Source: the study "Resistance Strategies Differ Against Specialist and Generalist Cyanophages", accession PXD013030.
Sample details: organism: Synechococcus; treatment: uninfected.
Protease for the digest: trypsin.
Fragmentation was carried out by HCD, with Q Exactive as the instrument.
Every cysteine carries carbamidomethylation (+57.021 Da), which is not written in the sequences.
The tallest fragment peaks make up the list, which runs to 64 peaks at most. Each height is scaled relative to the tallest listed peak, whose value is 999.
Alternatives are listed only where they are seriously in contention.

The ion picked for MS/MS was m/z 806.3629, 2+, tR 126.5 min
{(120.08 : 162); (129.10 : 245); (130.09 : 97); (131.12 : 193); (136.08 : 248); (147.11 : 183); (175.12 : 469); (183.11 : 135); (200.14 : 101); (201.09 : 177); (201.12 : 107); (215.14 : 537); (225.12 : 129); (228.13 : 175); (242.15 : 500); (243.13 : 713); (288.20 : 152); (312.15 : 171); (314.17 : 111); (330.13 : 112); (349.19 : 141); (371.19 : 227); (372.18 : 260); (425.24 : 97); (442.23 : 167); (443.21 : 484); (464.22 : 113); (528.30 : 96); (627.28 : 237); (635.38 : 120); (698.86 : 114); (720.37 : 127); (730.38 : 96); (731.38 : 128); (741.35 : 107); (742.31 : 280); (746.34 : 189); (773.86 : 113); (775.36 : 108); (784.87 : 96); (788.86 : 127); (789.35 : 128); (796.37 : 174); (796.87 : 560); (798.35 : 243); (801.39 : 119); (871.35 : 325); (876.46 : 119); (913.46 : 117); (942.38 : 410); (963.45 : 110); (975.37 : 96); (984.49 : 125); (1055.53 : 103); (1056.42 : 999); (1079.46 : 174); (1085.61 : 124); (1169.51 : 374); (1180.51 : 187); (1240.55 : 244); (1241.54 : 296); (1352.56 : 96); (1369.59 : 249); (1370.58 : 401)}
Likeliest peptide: LQ(deam)EAINAEDYDAMK, doubtful or LQEAINAEDYDAMK isolated at M+1, doubtful
The extra dalton could be deamidation or an isotope peak.
Precursor neutral mass: 1610.711 Da
Explained peaks (top candidate): 129.10 is y1-H2O+, 130.09 is y1-NH3+, 136.08 is Imm-Y, 147.11 is y1+, 200.14 is int(IN-CO), 201.09 is int(EA), 215.14 is a2+, 225.12 is b2-H2O+, 228.13 is int(IN), 243.13 is b2+, 314.17 is int(EAI), 330.13 is int(Q(deam)EA), 349.19 is y3+, 372.18 is b3+, 443.21 is b4+, 464.22 is y4+, 627.28 is y5+, 742.31 is y6+, 871.35 is y7+, 942.38 is y8+, 1056.42 is y9+, 1169.51 is y10+, 1240.55 is y11+, 1352.56 is y12-NH3+, 1369.59 is y12+, 1370.58 is y12+ isotope